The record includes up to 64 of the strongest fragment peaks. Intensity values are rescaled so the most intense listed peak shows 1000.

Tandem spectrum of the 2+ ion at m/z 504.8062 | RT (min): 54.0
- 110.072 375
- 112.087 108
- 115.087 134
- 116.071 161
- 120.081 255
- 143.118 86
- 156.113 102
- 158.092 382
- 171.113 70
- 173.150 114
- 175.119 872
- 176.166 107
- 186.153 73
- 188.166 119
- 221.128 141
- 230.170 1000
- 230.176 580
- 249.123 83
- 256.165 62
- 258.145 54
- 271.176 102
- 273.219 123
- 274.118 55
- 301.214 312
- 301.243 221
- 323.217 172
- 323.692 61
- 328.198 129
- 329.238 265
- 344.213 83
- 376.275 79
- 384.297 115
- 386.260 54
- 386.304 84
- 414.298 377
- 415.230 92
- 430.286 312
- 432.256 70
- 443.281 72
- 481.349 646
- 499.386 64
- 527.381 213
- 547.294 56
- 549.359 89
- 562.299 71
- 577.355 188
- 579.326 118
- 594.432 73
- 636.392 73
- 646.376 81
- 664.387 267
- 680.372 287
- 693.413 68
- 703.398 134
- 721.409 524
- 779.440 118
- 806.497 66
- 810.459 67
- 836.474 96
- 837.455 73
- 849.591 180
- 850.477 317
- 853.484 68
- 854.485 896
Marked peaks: [(175.119, "y1"), (432.256, "y4"), (579.326, "y5"), (680.372, "y6"), (329.238, "b1"), (430.286, "b2"), (577.355, "b3"), (664.387, "b4"), (721.409, "b5"), (158.092, "y1-NH3"), (271.176, "y2-NH3"), (328.198, "y3-NH3"), (415.230, "y4-NH3"), (562.299, "y5-NH3"), (646.376, "b4-H2O"), (703.398, "b5-H2O"), (301.243, "a1"), (549.359, "a3"), (636.392, "a4"), (693.413, "a5"), (258.145, "internal SGL"), (112.087, "Imm-R-NH3"), (120.081, "Imm-F"), (230.170, "tag ion")]
Top hit: [TMT6plex]-VTFSGLR (99%)
Modified residues: a TMT 6/10/11-plex tag on the N-terminus
Formula: C43[13C]4H78N11[15N]O12
Calculated mass: 1007.5967 Da
Mass error: +1.2 ppm
Intensity explained: 46%
Backbone bonds with an ion: 6 of 6
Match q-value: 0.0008
Order not fixed by the main ion series: none

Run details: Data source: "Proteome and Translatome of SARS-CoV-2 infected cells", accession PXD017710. The sample derives from Homo sapiens. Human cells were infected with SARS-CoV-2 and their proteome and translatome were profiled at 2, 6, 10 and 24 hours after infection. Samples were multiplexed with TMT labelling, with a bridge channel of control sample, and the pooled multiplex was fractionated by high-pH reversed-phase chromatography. Enzymatic digestion was performed using trypsin. Run on Q Exactive HF, fragmented with HCD.